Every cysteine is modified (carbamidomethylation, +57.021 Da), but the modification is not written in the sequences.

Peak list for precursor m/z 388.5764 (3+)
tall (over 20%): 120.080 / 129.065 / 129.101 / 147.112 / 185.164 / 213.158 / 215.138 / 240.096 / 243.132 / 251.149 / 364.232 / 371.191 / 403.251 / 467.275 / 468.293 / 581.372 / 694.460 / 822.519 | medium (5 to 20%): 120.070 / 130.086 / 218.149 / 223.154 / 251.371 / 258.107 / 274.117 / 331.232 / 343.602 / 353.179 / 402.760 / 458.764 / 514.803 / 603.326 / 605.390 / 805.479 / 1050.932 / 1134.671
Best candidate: VLEQLIHIAK
Match probability: 99%
Mods: none
Formula: C54H94N14O14
Calculated monoisotopic mass: 1162.7074 Da
Mass error: -0.0 ppm
Intensity explained: 78%
Bonds covered: 8 of 9
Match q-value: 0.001
From protein: Putative neurobeachin homolog (sel-2, Q19317)
Measured neutral mass: 1162.707 Da
Order not shown by the fragments: V1-L2
Labelled peaks:
mz,ion
147.112,y1
218.149,y2
331.232,y3
468.293,y4
581.372,y5
694.460,y6
822.519,y7
213.158,b2
129.101,y1-H2O
130.086,y1-NH3
805.479,y7-NH3
403.251,y7-NH3++
467.275,y8-H2O++
185.164,a2
215.138,int. LE-CO
223.154,int. IH-CO
240.096,int. EQ-H2O
243.132,int. LE
251.149,int. IH
258.107,int. EQ
353.179,int. LEQ-H2O
364.232,int. LIH
371.191,int. LEQ

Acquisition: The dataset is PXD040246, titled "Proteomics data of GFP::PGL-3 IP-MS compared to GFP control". Taxon: Caenorhabditis elegans. The sample: material: embryos; treatment: heat stress (26 °C); extract: GFP-Trap immunoprecipitation. enzyme=trypsin. Acquired on Orbitrap Exploris 480 with HCD.